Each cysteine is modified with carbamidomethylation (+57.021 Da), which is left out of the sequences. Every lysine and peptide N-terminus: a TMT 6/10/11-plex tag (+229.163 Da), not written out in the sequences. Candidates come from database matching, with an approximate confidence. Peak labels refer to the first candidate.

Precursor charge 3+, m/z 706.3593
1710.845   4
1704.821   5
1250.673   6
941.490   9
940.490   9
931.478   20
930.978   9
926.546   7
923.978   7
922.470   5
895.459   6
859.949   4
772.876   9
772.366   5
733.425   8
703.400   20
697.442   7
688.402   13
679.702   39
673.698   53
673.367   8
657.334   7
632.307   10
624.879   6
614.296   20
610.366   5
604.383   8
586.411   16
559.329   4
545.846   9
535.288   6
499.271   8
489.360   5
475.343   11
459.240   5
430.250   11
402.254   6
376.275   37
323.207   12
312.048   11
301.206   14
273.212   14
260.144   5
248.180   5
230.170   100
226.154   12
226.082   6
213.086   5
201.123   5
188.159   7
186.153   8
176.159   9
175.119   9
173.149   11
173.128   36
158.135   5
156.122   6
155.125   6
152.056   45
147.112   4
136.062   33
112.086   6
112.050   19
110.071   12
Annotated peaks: 230.170 -> whole tag, 673.698 -> precursor-H3PO4 3+, 376.275 -> y1, 703.400 -> y8 2+, 614.296 -> b4-H3PO4, 301.206 -> b1, 273.212 -> a1, 430.250 -> b2, 475.343 -> y2, 772.876 -> b10-H3PO4 2+, 545.846 -> y5 2+, 604.383 -> y3, 673.367 -> internal GEEK, 499.271 -> b3-H3PO4, 733.425 -> y4, 402.254 -> a2, 610.366 -> y6 2+, 859.949 -> y11-H3PO4 2+
Ranking:
1. AES[Phospho]DGEEKEEVK: 0.99
Chemical formula: C78[13C]12H149N17[15N]3O35P
Calculated mass: 2116.0545 Da
Bond coverage: 9 of 11
Source protein: Small subunit processome component 20 homolog (UTP20, O75691)
Organism: Homo sapiens

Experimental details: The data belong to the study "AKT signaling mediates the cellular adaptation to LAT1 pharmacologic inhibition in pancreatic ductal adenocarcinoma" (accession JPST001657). The sample under study is from Homo sapiens. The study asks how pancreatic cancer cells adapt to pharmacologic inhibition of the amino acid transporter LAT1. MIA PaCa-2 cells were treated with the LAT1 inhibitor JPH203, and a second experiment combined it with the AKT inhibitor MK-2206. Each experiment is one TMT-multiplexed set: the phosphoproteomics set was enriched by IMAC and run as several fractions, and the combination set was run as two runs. The peptides come from proteins digested with trypsin. Acquired on Q Exactive.